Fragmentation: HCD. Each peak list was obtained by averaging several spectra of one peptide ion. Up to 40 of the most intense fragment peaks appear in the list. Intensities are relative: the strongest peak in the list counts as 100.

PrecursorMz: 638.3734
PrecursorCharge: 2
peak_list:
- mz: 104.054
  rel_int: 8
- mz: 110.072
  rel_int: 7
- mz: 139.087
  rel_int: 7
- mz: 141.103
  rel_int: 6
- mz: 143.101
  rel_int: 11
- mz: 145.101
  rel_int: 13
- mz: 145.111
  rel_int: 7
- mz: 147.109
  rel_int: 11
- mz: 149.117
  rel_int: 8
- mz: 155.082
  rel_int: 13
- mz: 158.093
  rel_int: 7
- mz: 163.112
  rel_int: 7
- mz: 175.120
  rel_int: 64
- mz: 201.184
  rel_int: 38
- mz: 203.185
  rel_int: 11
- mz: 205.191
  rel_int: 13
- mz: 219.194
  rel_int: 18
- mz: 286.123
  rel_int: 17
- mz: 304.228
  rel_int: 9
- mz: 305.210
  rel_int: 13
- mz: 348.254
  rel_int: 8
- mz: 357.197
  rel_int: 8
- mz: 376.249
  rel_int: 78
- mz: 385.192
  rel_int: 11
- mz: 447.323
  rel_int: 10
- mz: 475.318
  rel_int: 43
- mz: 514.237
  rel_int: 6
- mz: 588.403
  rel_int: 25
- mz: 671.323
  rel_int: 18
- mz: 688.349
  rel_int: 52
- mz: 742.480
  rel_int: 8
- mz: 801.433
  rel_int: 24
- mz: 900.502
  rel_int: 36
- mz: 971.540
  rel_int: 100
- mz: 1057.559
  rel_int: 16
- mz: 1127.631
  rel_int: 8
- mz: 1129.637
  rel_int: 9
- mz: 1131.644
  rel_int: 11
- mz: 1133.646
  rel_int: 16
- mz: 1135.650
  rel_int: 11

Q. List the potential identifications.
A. [iTRAQ8plex]-AVLPGMVER (confidence 99%)

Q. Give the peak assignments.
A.
104.054  imm M
155.082  internal PG
158.093  y1-NH3
175.120  y1
286.123  internal PGM
305.210  tag ion
348.254  a1
376.249  b1
385.192  internal PGMV
447.323  a2
475.318  b2
514.237  internal PGMVE
588.403  b3
671.323  y6-NH3
688.349  y6
742.480  b5
801.433  y7
900.502  y8